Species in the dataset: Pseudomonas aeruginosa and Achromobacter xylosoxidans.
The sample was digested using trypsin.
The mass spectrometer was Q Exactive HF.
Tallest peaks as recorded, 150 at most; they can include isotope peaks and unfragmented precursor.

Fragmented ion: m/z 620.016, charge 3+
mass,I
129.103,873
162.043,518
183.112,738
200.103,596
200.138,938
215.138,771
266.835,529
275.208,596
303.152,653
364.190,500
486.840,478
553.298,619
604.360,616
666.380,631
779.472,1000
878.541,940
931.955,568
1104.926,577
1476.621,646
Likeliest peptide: QVAQLDDPLVLLYDKK
Estimated confidence: 90%
Chemical formula: C85H140N20O26; Calculated mass: 1857.0248 Da; Backbone bonds with an ion: 5 of 15; Protein: Chaperonin GroEL (groEL, A0A1R1JRB9); Residues: 211-226; Protein's organism: Alcaligenes xylosoxydans; Observed mass: 1857.026 Da
Marked peaks: 779.472 -> y6 | 878.541 -> y7 | 200.138 -> a2 | 129.103 -> y1-H2O | 666.380 -> y5 | 553.298 -> y4 | 275.208 -> y2